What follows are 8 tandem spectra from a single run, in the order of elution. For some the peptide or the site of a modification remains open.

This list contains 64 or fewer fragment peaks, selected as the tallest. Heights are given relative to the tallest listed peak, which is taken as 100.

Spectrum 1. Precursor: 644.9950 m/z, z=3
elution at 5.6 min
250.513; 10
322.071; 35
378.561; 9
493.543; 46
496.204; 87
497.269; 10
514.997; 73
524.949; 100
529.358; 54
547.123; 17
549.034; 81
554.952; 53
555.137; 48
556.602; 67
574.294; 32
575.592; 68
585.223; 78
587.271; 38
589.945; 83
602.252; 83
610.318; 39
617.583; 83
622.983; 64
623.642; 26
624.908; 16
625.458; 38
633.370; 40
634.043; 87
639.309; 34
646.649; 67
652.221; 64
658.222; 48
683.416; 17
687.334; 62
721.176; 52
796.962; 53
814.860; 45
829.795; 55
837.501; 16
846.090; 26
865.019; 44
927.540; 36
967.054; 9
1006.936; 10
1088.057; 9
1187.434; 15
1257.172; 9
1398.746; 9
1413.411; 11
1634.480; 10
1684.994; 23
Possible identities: no reliable match

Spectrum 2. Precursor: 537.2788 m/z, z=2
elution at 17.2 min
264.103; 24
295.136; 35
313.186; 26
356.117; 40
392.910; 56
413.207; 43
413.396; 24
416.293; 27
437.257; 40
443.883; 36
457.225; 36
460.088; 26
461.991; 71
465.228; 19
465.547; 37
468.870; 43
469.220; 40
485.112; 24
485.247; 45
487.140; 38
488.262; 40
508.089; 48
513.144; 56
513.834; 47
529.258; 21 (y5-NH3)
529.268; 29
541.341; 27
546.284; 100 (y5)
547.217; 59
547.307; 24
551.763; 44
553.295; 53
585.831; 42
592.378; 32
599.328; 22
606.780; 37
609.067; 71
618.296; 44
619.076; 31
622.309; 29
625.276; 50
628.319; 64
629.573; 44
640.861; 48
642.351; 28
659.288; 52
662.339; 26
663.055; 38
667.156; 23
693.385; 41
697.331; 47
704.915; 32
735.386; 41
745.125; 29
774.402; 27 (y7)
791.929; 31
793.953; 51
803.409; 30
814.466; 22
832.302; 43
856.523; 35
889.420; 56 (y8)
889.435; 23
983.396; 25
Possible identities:
#1 ALDLDPSKTN: favoured

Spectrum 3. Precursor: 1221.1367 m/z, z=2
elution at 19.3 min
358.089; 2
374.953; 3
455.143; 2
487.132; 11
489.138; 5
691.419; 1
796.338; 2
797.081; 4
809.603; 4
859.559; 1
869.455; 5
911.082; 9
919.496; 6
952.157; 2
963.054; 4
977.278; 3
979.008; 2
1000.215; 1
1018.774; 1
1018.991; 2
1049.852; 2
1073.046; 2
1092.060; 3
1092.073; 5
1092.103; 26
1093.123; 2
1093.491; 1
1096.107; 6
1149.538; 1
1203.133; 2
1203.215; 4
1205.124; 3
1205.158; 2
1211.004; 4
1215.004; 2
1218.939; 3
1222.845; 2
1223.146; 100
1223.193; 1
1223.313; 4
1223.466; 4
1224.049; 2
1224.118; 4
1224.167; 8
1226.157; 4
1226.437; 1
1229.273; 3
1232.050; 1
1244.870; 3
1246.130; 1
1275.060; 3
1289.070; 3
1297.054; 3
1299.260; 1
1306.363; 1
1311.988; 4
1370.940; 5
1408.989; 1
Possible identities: no reliable match

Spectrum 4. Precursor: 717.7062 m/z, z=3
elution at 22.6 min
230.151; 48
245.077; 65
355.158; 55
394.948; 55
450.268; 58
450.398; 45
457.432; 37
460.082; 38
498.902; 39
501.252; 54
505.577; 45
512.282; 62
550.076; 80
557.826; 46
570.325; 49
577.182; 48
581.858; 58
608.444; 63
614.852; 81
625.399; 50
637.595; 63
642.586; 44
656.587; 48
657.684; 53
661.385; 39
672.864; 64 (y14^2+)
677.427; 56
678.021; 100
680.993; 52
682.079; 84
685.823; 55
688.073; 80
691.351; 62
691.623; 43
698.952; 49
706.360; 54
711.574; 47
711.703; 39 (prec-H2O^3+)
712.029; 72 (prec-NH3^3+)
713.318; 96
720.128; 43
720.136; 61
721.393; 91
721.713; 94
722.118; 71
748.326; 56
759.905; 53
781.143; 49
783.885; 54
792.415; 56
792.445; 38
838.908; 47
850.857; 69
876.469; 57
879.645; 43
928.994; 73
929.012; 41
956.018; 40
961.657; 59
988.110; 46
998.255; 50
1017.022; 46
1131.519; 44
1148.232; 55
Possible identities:
#1 VQGLFMMPPAGVGLGSLKSDF: uncertain
#2 QFMGRTGTSWAFILLFYL: outside chance
The fragments do not clearly separate these candidates.

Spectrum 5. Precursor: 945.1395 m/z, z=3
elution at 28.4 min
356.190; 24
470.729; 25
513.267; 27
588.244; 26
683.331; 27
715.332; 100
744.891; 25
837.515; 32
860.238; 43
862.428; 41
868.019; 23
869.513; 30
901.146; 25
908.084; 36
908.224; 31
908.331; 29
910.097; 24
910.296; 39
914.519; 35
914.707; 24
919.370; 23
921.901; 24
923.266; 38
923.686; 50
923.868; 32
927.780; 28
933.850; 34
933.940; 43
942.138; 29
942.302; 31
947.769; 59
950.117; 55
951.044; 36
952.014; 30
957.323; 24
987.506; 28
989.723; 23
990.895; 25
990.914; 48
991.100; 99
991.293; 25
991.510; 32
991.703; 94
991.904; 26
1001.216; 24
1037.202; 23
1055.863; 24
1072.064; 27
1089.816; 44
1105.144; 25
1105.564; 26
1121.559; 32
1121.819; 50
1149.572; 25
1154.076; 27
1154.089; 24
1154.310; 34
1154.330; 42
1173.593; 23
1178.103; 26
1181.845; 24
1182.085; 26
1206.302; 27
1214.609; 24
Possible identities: no reliable match

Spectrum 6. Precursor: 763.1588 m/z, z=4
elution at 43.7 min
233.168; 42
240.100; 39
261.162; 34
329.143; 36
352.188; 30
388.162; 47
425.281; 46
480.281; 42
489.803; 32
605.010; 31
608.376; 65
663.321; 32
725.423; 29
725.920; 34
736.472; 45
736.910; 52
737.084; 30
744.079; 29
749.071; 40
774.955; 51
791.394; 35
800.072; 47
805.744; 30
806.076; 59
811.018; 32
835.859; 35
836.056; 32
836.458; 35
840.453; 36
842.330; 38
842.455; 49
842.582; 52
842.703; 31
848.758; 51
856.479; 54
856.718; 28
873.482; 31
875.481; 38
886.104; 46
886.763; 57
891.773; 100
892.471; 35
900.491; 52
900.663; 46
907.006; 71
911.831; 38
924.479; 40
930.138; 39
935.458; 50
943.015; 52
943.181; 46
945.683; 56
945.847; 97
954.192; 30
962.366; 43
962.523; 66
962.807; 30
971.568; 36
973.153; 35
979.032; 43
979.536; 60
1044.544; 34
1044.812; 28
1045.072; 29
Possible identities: unassigned

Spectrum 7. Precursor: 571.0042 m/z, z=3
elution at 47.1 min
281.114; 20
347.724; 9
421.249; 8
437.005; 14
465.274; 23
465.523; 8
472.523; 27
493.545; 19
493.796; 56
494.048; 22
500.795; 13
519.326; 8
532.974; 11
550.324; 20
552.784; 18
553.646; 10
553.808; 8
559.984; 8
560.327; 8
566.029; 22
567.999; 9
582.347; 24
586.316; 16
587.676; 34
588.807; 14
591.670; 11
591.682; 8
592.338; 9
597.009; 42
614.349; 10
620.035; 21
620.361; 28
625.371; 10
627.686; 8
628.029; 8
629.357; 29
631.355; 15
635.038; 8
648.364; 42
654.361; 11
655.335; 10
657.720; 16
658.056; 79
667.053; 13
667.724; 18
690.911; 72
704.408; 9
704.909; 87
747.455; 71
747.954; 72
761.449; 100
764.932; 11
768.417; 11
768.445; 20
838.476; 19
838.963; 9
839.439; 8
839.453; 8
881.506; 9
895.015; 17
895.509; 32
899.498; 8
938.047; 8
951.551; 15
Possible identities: no reliable match

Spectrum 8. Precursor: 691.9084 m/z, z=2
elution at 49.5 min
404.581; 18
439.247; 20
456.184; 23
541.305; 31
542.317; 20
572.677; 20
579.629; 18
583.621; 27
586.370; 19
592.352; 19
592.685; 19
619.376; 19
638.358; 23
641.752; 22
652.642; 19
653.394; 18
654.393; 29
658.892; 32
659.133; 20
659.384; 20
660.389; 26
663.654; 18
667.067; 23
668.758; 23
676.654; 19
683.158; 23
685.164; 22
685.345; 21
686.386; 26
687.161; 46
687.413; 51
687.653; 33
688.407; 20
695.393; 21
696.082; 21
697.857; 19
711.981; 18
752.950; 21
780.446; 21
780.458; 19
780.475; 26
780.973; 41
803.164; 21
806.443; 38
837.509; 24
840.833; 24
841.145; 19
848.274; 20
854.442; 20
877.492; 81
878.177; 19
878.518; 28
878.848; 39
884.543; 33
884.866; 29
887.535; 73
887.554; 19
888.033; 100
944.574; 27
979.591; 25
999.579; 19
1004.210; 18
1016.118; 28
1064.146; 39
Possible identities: no reliable match

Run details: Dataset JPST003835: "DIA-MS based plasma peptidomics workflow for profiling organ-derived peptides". Derived from Mus musculus. The study builds a DIA-MS peptidomics workflow for mouse plasma, using organ-derived peptides to make empirical spectral libraries. Peptide extracts from plasma and eleven organs were acquired by DDA and DIA, used to build libraries, and then applied to plasma DIA data. Conditions of this sample: material: liver; extract: endogenous peptide extract. Digestion protocol: none (no protease). For these measurements the instrument was timsTOF HT.